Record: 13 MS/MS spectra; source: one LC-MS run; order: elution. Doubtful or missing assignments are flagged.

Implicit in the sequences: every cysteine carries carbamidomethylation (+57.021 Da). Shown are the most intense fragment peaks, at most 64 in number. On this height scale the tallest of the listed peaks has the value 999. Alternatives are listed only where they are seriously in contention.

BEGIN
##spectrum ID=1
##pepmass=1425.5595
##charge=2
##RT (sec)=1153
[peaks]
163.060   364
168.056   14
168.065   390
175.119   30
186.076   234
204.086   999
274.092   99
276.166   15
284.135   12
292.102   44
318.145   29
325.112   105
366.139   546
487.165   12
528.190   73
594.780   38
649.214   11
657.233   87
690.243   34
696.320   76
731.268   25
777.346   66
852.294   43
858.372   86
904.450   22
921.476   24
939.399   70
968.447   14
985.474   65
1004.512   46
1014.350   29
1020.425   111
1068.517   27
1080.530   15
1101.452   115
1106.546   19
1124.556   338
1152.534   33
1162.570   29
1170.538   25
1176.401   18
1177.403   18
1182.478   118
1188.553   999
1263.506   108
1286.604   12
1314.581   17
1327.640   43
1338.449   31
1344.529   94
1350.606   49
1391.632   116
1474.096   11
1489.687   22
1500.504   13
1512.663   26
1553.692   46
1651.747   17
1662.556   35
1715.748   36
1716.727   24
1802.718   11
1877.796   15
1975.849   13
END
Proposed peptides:
1) STFINM(ox)TR, glycosylated (about 1865 Da of glycan, composition uncertain) (90%)
What each peak is: HexNAc-2H2O (168.065) | y1 (175.119) | HexNAc-H2O (186.076) | HexNAc (204.086) | y2 (276.166) | b3-H2O (318.145) | HexHexNAc (366.139) | Hex2HexNAc (528.190) | Y1++ (594.780) | Y2++ (696.320) | Y3++ (777.346) | Y4++ (858.372) | Y5++ (939.399) | Y0 (985.474) | Y1 (1188.553) | Y2 (1391.632) | Y3 (1553.692) | Y4 (1715.748) | Y5 (1877.796)

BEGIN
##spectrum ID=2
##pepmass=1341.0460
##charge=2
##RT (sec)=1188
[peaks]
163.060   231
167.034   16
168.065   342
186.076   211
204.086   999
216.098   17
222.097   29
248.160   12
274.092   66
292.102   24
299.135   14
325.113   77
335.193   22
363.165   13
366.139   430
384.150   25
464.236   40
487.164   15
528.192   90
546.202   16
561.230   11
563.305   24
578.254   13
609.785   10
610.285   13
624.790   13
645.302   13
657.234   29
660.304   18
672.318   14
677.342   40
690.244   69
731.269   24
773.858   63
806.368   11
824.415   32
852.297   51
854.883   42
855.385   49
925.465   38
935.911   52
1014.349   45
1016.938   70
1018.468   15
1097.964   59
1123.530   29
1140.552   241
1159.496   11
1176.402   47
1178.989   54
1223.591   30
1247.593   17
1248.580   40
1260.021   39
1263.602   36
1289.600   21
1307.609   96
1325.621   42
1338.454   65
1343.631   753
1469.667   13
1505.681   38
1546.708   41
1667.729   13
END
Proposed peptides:
1) NTTFNVESTK carrying about 1541 Da of N-glycan of unsettled composition (90%)
What each peak is: HexNAc-2H2O (168.065) | HexNAc-H2O (186.076) | HexNAc (204.086) | b2 (216.098) | y2 (248.160) | b3-H2O (299.135) | y3 (335.193) | internal TFN (363.165) | HexHexNAc (366.139) | y4 (464.236) | Hex2HexNAc (528.192) | b5-NH3 (561.230) | y5 (563.305) | b5 (578.254) | b6-NH3 (660.304) | Y1++ (672.318) | y6 (677.342) | Y2++ (773.858) | b7 (806.368) | y7 (824.415) | Y3++ (854.883) | Y3++ M+1 (855.385) | y8 (925.465) | Y4++ (935.911) | Y5++ (1016.938) | Y0 (1140.552) | Y1 (1343.631) | Y2 (1546.708)

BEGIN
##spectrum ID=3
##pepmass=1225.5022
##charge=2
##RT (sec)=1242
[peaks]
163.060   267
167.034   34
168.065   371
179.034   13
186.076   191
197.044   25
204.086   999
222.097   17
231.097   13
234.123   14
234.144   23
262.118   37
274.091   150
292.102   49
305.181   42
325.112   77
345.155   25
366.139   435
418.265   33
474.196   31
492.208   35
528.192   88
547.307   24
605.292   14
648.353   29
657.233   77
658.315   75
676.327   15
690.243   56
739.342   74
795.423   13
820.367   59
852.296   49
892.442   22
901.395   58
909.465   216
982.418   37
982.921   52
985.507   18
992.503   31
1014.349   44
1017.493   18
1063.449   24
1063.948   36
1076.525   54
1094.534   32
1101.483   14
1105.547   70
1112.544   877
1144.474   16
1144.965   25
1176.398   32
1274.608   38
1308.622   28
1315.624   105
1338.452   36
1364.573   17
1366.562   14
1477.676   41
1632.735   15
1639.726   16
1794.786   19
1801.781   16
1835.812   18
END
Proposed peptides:
1) NFTEIASK, glycosylated (about 1541 Da of glycan, composition uncertain) (90%)
What each peak is: HexNAc-2H2O (168.065) | HexNAc-H2O (186.076) | HexNAc (204.086) | internal TE (231.097) | a2 (234.123) | y2 (234.144) | b2 (262.118) | y3 (305.181) | b3-H2O (345.155) | HexHexNAc (366.139) | y4 (418.265) | b4-H2O (474.196) | b4 (492.208) | Hex2HexNAc (528.192) | y5 (547.307) | b5 (605.292) | y6 (648.353) | b6-H2O (658.315) | b6 (676.327) | Y3++ (739.342) | y7 (795.423) | Y4++ (820.367) | Y5++ (901.395) | Y0 (909.465) | Y1 (1112.544) | Y2 (1315.624) | Y3 (1477.676) | Y4 (1639.726) | Y5 (1801.781)

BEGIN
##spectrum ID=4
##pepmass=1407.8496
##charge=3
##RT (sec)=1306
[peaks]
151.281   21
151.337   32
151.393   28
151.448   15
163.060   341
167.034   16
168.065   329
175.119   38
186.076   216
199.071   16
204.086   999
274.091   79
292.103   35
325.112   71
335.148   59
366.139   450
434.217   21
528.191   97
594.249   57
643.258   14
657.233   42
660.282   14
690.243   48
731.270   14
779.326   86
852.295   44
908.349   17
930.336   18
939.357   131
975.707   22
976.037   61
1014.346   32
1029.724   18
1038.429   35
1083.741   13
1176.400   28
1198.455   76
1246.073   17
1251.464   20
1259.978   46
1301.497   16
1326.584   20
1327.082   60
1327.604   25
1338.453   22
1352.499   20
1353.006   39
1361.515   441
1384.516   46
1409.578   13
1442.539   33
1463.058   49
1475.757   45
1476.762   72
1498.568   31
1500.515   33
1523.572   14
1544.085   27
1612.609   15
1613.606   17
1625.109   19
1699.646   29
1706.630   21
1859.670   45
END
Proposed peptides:
1) ENSSEICSNNGECVCGQCVCR with an N-glycan of about 1703 Da, composition not settled (90%)
What each peak is: HexNAc-2H2O (168.065) | y1 (175.119) | HexNAc-H2O (186.076) | HexNAc (204.086) | y2 (335.148) | HexHexNAc (366.139) | y3 (434.217) | Hex2HexNAc (528.191) | y4 (594.249) | b6-NH3 (643.258) | b6 (660.282) | y6 (779.326) | y15++ (930.336) | y7 (939.357) | Y2+++ (975.707) | Y2+++ M+1 (976.037) | Y3+++ (1029.724) | y8 (1038.429) | Y4+++ (1083.741) | y9 (1198.455) | Y0++ (1259.978) | Y1++ (1361.515) | y11 (1384.516) | Y2++ (1463.058) | y12 (1498.568) | Y3++ (1544.085) | y13 (1612.609) | y13 M+1 (1613.606) | Y4++ (1625.109) | y14 (1699.646) | y15 (1859.670)

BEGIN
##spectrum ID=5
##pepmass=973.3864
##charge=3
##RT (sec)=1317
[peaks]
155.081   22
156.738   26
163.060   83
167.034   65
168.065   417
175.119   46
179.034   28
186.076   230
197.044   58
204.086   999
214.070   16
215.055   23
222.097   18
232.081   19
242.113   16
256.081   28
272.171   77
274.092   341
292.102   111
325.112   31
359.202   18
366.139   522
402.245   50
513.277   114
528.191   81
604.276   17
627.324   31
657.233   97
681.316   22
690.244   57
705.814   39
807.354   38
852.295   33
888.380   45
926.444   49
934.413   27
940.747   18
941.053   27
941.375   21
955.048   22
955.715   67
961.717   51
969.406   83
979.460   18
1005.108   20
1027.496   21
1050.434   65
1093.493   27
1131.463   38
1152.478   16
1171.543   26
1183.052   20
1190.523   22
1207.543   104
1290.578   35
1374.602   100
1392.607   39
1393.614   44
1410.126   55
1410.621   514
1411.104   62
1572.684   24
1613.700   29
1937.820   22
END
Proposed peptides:
1) N(HexNAc3Hex5NeuAc1)NSNNFDLNR (90%)
Elemental formula: C113H180N22O67
Precursor error: +0.7 ppm
Explained intensity: 71%
What each peak is: HexNAc-2H2O (168.065) | y1 (175.119) | HexNAc-H2O (186.076) | HexNAc (204.086) | NeuAc-H2O (274.092) | NeuAc (292.102) | HexHexNAc (366.139) | y3 (402.245) | Hex2HexNAc (528.191) | Y0++ (604.276) | HexHexNAcNeuAc (657.233) | Y1++ (705.814) | Y2++ (807.354) | Y3++ (888.380) | Y4++ (969.406) | y8 (979.460) | Y5++ (1050.434) | y9 (1093.493) | Y0 (1207.543) | Y1 (1410.621) | Y2 (1613.700) | Y4 (1937.820)

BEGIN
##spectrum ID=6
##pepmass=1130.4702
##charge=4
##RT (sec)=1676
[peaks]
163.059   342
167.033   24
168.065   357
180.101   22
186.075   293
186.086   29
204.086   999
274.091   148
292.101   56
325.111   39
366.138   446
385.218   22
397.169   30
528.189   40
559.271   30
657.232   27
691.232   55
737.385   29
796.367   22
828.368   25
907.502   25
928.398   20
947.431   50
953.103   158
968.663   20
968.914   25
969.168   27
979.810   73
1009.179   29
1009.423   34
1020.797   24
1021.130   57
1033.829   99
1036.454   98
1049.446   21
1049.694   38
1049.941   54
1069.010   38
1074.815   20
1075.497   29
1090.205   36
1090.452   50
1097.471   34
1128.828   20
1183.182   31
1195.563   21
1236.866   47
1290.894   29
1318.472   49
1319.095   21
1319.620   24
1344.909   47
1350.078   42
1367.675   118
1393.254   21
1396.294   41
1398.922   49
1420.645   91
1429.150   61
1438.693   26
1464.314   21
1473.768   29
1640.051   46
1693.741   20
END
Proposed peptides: no peptide assigned

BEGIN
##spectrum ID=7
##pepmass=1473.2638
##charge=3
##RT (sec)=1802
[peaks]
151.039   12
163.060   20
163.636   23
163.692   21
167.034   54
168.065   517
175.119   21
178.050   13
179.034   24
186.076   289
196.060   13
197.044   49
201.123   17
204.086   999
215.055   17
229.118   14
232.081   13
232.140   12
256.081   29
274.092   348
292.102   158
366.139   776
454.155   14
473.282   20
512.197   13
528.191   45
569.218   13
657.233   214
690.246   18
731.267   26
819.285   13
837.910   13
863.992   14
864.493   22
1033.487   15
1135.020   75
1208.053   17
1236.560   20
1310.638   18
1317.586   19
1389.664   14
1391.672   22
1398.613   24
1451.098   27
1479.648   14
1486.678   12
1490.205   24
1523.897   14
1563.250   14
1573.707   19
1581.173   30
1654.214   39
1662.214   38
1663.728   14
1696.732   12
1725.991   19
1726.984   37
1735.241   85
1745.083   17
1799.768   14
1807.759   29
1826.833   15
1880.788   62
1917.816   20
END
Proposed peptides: no peptide assigned

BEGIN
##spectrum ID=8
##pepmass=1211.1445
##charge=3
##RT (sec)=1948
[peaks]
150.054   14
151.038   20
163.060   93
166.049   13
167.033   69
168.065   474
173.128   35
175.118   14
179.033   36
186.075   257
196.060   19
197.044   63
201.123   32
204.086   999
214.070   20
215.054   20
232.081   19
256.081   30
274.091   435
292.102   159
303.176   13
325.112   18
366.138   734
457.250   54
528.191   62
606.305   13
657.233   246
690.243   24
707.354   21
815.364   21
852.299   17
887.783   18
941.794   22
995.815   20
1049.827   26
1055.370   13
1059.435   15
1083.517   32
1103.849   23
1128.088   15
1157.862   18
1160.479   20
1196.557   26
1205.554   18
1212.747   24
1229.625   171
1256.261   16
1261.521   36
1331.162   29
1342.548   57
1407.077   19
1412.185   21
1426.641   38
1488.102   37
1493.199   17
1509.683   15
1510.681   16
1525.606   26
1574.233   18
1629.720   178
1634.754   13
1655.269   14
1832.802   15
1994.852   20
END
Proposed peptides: unidentified

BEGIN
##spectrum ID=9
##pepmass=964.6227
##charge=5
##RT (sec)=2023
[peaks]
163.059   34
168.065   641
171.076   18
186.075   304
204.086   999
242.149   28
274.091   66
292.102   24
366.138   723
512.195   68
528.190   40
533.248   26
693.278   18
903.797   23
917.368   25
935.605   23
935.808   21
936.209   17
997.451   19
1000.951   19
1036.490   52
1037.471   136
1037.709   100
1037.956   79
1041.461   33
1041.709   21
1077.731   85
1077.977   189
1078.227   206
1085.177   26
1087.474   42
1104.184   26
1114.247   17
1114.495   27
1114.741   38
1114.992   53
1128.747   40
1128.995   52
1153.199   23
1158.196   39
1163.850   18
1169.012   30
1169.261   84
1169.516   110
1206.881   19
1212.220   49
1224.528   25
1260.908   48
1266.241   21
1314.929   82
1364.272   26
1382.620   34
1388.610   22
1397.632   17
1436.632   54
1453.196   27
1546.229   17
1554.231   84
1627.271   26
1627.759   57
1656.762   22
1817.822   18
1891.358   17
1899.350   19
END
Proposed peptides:
1) IQGEEIVFHDLNLTAHGISHCPTCR carrying about 1915 Da of N-glycan of unsettled composition (90%)
What each peak is: HexNAc-2H2O (168.065) | HexNAc-H2O (186.075) | HexNAc (204.086) | b2 (242.149) | HexHexNAc (366.138) | HexHexNAcFuc (512.195) | Hex2HexNAc (528.190) | y4 (533.248) | y5 (693.278) | y7 (917.368) | Y1+Fuc+++ (1085.177) | y9 (1087.474) | Y2+++ (1104.184) | Y3+++ (1158.196) | Y4+++ (1212.220) | y10 (1224.528) | Y5+++ (1266.241) | Y1++ (1554.231) | Y1+Fuc++ (1627.271) | Y1+Fuc++ M+1 (1627.759) | Y4++ (1817.822)

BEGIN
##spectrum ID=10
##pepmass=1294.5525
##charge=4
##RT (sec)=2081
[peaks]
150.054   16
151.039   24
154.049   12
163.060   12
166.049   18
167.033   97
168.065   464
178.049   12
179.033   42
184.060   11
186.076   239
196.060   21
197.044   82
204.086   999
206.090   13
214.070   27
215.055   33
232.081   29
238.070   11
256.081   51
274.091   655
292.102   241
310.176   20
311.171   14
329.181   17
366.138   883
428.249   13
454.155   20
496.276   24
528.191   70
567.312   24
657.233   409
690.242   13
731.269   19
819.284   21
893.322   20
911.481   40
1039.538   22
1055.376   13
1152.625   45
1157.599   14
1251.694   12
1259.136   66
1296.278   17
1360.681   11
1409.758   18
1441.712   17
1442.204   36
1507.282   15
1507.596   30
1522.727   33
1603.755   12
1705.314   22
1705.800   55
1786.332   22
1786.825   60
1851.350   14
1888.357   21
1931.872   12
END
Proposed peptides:
1) VTQVYAEN(HexNAc5Hex6NeuAc3)GTVLQGSTVASVYK (90%)
Elemental formula: C211H340N34O114
Precursor error: -0.9 ppm
Explained intensity: 83%
What each peak is: HexNAc-2H2O (168.065) | HexNAc-H2O (186.076) | HexNAc (204.086) | NeuAc-H2O (274.091) | NeuAc (292.102) | y2 (310.176) | b3-H2O (311.171) | b3 (329.181) | HexHexNAc (366.138) | b4 (428.249) | y4 (496.276) | Hex2HexNAc (528.191) | y5 (567.312) | HexHexNAcNeuAc (657.233) | y9 (911.481) | y10 (1039.538) | y11 (1152.625) | Y0++ (1157.599) | y12 (1251.694) | Y1++ (1259.136) | Y2++ (1360.681) | y14 (1409.758) | Y3++ (1441.712) | Y3++ M+1 (1442.204) | Y4++ (1522.727) | Y5++ (1603.755)

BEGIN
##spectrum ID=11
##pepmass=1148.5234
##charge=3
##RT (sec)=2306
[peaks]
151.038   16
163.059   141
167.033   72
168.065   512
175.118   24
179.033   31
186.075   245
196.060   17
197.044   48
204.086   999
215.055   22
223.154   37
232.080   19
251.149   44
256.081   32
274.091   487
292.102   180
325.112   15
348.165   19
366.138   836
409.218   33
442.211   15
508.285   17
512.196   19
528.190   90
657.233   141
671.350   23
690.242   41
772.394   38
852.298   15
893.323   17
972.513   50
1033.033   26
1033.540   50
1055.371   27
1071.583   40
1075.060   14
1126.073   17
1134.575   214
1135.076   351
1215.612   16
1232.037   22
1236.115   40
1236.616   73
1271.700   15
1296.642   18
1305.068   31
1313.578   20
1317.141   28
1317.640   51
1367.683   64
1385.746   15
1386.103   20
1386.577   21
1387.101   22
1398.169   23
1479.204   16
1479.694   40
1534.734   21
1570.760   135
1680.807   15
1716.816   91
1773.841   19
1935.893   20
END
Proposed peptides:
1) HLDLSNNSLVSLTYVSFR with an N-glycan of about 1378 Da, composition not settled (90%)
What each peak is: HexNAc-2H2O (168.065) | y1 (175.118) | HexNAc-H2O (186.075) | HexNAc (204.086) | a2 (223.154) | b2 (251.149) | b3-H2O (348.165) | HexHexNAc (366.138) | y3 (409.218) | y4 (508.285) | Hex2HexNAc (528.190) | y5 (671.350) | y6 (772.394) | y8 (972.513) | Y0++ (1033.033) | Y0++ M+1 (1033.540) | y9 (1071.583) | Y1++ (1134.575) | Y1++ M+1 (1135.076) | Y2++ (1236.115) | Y2++ M+1 (1236.616) | y11 (1271.700) | Y3++ (1317.141) | Y3++ M+1 (1317.640) | y12 (1385.746) | Y4++ (1398.169) | Y5++ (1479.204) | Y5++ M+1 (1479.694)

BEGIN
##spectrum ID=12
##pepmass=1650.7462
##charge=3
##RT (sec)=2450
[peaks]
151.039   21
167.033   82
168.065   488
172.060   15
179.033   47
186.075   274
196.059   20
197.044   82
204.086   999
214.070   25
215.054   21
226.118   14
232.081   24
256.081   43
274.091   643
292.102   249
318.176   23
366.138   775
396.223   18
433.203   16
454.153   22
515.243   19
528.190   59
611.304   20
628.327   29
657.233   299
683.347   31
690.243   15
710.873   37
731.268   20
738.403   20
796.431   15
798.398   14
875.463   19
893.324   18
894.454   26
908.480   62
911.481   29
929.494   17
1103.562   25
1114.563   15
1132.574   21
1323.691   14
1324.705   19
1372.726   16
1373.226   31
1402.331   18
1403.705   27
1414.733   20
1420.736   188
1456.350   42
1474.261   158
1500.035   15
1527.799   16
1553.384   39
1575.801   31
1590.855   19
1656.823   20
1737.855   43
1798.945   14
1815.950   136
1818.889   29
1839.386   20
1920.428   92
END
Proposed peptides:
1) IADTN(HexNAc4Hex5NeuAc2)ITSIPQGLPPSLTELHLDGNK picked at isotope +1 (90%)
Elemental formula: C204H334N38O102
Explained intensity: 85%
What each peak is: HexNAc-2H2O (168.065) | HexNAc-H2O (186.075) | HexNAc (204.086) | internal PQ (226.118) | NeuAc-H2O (274.091) | NeuAc (292.102) | y3 (318.176) | HexHexNAc (366.138) | internal IPQG (396.223) | y4 (433.203) | b5 (515.243) | Hex2HexNAc (528.190) | b6-NH3 (611.304) | b6 (628.327) | HexHexNAcNeuAc (657.233) | y6 (683.347) | y13++ (710.873) | y7 (796.431) | b8-H2O (798.398) | y17++ (908.480) | b9-H2O (911.481) | b9 (929.494) | y12 (1323.691) | b13 (1324.705) | Y0++ (1372.726) | Y0++ M+1 (1373.226) | y13-NH3 (1403.705) | y13 (1420.736) | Y1++ (1474.261) | Y2++ (1575.801) | y15 (1590.855) | Y3++ (1656.823) | Y4++ (1737.855) | y17-NH3 (1798.945) | y17 (1815.950) | Y5++ (1818.889)

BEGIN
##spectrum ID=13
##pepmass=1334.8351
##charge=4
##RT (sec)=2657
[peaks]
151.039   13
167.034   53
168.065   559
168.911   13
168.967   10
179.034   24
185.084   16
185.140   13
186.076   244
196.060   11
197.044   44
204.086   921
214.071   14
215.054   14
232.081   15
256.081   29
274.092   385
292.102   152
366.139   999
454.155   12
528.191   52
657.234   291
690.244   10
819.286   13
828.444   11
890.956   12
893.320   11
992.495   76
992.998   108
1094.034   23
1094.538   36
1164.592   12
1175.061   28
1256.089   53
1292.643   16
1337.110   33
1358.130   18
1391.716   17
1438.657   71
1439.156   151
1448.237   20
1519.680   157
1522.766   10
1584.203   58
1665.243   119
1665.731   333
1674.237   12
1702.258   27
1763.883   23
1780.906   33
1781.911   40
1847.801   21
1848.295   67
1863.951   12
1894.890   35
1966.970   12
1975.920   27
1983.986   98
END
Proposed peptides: no confident match

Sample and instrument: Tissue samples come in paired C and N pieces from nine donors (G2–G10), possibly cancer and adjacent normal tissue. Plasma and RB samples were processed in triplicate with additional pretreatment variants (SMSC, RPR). Digestion protease: trypsin. MS2 fragmentation method: HCD.